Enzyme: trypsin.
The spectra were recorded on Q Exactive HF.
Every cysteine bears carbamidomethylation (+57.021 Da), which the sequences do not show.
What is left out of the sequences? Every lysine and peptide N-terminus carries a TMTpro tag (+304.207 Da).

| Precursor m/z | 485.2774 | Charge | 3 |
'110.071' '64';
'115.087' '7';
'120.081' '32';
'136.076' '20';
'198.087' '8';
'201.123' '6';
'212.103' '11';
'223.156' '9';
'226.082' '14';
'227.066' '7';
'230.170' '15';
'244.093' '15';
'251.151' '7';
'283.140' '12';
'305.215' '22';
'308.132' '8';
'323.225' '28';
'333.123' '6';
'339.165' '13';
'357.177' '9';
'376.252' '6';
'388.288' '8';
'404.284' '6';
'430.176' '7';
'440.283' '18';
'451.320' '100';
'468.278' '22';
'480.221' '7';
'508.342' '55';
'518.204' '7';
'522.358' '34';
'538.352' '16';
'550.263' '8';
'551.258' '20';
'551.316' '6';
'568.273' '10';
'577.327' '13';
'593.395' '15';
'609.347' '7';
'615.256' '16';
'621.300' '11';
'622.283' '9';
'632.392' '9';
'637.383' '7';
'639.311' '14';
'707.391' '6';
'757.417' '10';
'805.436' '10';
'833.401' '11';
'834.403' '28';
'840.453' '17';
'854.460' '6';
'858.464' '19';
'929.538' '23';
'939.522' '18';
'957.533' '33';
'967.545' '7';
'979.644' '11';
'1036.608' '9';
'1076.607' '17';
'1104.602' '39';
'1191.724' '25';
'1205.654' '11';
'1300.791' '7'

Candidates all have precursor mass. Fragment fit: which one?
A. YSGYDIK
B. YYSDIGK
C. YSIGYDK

Candidate B. Matching b and y ions: 2 for A, 4 for B and 2 for C.

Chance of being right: 95%
Assignments:
| m/z | ion |
|---|---|
| 136.076 | Y immonium |
| 305.215 | intact tag |
| 440.283 | a1 |
| 451.320 | y1 |
| 468.278 | b1 |
| 508.342 | y2 |
| 833.401 | b4 |